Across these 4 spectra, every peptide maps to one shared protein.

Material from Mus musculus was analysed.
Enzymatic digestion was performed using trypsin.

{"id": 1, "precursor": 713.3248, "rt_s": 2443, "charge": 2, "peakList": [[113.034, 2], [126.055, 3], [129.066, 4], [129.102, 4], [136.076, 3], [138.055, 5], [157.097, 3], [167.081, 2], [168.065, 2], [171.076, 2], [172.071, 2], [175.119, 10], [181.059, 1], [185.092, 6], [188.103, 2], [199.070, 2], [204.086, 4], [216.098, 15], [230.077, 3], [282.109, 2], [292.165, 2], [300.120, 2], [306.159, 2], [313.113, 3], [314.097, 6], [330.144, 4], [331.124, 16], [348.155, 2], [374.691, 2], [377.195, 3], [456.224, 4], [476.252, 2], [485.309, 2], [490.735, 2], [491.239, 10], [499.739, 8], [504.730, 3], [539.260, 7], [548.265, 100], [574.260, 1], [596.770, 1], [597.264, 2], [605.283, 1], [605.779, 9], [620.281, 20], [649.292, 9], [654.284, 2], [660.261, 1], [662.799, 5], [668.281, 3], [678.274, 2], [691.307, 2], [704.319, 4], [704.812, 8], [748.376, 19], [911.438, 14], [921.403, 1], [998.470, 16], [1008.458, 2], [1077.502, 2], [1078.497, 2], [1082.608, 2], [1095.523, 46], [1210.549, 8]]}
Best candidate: TNDPSYKENAMR
Est. probability: 99%
Fragment ions:
548.265,y9++
1095.523,y9
620.281,y5
748.376,y6
331.124,b3
998.470,y8
216.098,b2
911.438,y7
175.119,y1
491.239,y4
605.779,y10++
499.739,y8++
1210.549,y10
704.812,precursor-NH3++
539.260,y9-H2O++
185.092,internal PS
314.097,b3-NH3
662.799,y11++
704.319,precursor-H2O++
456.224,y7++
330.144,internal PSY-H2O
230.077,internal ND
377.195,y3
136.076,Imm-Y
313.113,b3-H2O
157.097,internal PS-CO
306.159,y2
1078.497,y9-NH3
199.070,b2-NH3
476.252,internal PSYK
292.165,internal YK
654.284,y11-NH3++
374.691,y6++
282.109,internal DPS-H2O
348.155,internal PSY
167.081,internal PS-H2O
188.103,a2
300.120,internal DPS
678.274,b6
490.735,y8-H2O++
597.264,y10-NH3++
596.770,y10-H2O++
660.261,b6-H2O

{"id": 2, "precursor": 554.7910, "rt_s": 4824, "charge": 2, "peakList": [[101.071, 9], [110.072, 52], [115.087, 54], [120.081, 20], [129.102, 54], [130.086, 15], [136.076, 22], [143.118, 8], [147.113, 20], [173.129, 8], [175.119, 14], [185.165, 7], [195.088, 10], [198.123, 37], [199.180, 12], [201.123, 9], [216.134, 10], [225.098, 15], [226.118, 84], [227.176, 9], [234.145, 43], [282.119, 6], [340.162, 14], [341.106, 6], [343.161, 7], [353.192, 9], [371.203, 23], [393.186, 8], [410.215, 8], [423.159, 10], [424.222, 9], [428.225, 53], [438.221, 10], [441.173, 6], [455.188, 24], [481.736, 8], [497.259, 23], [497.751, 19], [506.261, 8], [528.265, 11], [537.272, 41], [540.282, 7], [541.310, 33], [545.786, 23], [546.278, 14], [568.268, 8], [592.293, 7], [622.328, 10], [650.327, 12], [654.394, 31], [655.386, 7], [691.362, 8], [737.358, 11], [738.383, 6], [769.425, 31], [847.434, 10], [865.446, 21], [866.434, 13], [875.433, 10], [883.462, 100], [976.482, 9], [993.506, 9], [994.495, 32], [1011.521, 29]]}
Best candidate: PQNDLLGHSK
Est. probability: 99%
Fragment ions:
883.462,y8
226.118,b2
129.102,y1-H2O
428.225,y4
110.072,Imm-H
234.145,y2
198.123,a2
541.310,y5
994.495,y9-NH3
654.394,y6
769.425,y7
1011.521,y9
455.188,b4
497.259,y9-H2O++
371.203,y3
545.786,precursor-H2O++
865.446,y8-H2O
147.113,y1
497.751,y9-NH3++
130.086,y1-NH3
225.098,internal HS
546.278,precursor-NH3++
340.162,b3
866.434,y8-NH3
199.180,internal LL-CO
438.221,b8++
216.134,y2-H2O
875.433,b8
195.088,internal GH
227.176,internal LL
993.506,y9-H2O
353.192,y3-H2O
101.071,Imm-Q
568.268,b5
410.215,y4-H2O
481.736,b9++
506.261,y9++
343.161,internal NDL
282.119,internal GHS
738.383,b7

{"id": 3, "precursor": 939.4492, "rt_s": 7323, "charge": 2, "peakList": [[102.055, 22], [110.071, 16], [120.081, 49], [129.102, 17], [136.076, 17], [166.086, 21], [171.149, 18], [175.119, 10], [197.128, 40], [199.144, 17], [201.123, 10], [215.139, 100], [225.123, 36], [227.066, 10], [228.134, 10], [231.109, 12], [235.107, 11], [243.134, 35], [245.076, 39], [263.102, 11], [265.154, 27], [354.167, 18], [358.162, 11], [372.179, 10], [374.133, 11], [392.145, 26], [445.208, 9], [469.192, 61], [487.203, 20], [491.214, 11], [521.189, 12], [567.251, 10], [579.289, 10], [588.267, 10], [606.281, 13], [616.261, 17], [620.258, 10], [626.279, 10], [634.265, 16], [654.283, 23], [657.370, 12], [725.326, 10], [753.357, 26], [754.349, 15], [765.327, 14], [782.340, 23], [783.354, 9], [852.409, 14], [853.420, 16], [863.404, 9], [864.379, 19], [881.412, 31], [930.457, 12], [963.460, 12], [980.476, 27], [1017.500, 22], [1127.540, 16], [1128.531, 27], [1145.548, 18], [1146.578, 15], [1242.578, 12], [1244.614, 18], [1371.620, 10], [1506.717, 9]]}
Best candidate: EIEDFVQSSGEHGVVVF
Est. probability: 99%
Fragment ions:
215.139,a2
469.192,b4-H2O
120.081,Imm-F
245.076,internal ED
225.123,b2-H2O
243.134,b2
1128.531,y11-NH3
265.154,y2
392.145,internal EDF
1017.500,y10
102.055,a1
166.086,y1
487.203,b4
1244.614,y12
171.149,internal VV-CO
354.167,b3-H2O
1145.548,y11
199.144,internal VV
616.261,b5-H2O
1127.540,y11-H2O
110.071,Imm-H
634.265,b5
930.457,y9
657.370,y6
374.133,internal EDF-H2O
358.162,internal IED
263.102,internal DF
491.214,internal EDFV
235.107,internal DF-CO
372.179,b3
227.066,internal ED-H2O
228.134,internal VQ
1506.717,y14

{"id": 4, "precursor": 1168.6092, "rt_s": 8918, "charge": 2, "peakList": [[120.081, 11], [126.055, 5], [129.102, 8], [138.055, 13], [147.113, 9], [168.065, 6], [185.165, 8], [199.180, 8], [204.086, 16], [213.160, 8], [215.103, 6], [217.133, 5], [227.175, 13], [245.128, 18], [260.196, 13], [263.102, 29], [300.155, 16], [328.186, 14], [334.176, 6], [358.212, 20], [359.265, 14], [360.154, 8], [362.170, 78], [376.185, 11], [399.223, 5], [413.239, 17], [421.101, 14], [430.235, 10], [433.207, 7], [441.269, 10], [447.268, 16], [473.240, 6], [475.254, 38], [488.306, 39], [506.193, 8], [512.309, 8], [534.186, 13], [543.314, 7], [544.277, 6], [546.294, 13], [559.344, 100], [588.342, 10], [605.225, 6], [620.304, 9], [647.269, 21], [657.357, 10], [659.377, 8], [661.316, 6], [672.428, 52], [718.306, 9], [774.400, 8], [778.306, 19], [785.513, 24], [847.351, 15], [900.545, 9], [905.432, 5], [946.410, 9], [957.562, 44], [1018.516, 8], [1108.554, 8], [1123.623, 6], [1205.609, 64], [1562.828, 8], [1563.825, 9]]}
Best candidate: FDVILADPFIPC(triox)GDLLAEVLK
Est. probability: 90%
Fragment ions:
559.344,y5
362.170,b3
1205.609,y11
672.428,y6
957.562,y9
488.306,y4
475.254,b4
263.102,b2
785.513,y7
647.269,internal PC(triox)GDLL
358.212,internal PFI
245.128,internal PF
413.239,internal ILAD
300.155,internal LAD
359.265,y3
421.101,internal PC(triox)GD
328.186,internal DVI
534.186,internal PC(triox)GDL
227.175,internal IL
260.196,y2
120.081,Imm-F
588.342,b5
441.269,internal DVIL
147.113,y1
900.545,y8
129.102,y1-H2O
213.160,internal VI
659.377,b6
774.400,b7
199.180,internal IL-CO
1018.516,b9
360.154,internal DPF
1108.554,y10
185.165,internal VI-CO
334.176,a3
473.240,internal DPFI
215.103,internal DV
399.223,internal GDLL
217.133,internal PF-CO

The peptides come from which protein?
UDP-glucuronosyltransferase (Ugt2b34, Q8K154).

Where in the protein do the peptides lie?
FDVILADPFIPCGDLLAEVLK (148-168), EIEDFVQSSGEHGVVVF (294-310), PQNDLLGHSK (361-370), TNDPSYKENAMR (436-447).

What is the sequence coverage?
The protein has 532 residues and they cover 60 of them (11%).